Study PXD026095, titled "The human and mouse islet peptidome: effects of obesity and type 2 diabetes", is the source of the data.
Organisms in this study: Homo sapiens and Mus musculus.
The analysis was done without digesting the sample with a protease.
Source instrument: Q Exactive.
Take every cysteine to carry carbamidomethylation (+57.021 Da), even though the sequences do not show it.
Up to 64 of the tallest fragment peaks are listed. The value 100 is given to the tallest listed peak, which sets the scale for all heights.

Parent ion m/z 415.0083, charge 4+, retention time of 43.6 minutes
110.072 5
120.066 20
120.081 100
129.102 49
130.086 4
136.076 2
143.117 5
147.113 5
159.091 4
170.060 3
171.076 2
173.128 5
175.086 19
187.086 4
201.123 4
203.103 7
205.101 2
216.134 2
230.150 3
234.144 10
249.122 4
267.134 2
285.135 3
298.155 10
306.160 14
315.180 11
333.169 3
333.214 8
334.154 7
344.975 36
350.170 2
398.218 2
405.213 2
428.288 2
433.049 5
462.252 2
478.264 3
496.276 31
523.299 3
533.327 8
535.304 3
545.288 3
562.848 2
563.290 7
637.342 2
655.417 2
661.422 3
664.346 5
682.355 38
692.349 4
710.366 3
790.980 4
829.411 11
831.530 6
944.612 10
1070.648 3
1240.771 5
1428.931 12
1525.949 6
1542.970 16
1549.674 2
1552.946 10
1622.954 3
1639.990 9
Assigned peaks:
y1 147.113
y2 234.144
y3 333.214
y5 533.327
y6 661.422
y8 831.530
y9 944.612
y13 1428.931
y14 1542.970
b10^2+ 562.848
y1-H2O 129.102
y1-NH3 130.086
y2-H2O 216.134
y4-H2O 428.288
y14-NH3 1525.949
Peptide call: NNSRIKLGLKSLVSK
Reliability: 0.50
Alternative assignments: NNSRIKLGIKSLVSK (prob. 0.50)
These differ only by I and L, which have the same mass.
Observed mass: 1656.004 Da